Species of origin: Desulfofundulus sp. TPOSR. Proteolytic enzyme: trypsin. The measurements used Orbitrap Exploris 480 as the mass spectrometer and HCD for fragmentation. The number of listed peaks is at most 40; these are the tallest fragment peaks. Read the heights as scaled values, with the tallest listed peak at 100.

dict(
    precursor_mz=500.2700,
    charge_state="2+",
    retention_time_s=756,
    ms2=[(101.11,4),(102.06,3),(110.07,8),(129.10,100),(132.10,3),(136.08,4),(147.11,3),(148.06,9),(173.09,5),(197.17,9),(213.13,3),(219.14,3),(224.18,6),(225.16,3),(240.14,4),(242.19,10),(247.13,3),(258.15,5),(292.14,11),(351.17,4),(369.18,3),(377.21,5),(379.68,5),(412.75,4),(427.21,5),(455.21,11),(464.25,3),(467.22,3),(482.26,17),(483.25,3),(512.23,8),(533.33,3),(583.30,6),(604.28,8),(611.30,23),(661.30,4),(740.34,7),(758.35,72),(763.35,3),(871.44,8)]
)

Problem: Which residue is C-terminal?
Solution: Glutamate, written E.

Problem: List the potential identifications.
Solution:
  KLPGHYGVE (confidence 0.99)

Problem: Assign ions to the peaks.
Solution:
y7+: 758.35
internal PGHYGV: 611.30
internal PGH: 292.14
internal PGHY: 455.21
b2+: 242.19
y1+: 148.06
internal PGHYG: 512.23
y5+: 604.28
y8+: 871.44
Imm-H: 110.07
y7-H2O+: 740.34
b2-H2O+: 224.18
y7++: 379.68
b7++: 377.21
y6+: 661.30
a1+: 101.11
Imm-Y: 136.08
Imm-E: 102.06
y2+: 247.13
b2-NH3+: 225.16
b5+: 533.33
y4+: 467.22

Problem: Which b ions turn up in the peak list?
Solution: b2, b5 and b7.

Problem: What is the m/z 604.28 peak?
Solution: The annotation at m/z 604.28 is y5+, which stands for the last 5 residues (HYGVE), charge 1+.

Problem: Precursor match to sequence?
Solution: The m/z calculates to 500.2665, so the error is +6.9 ppm.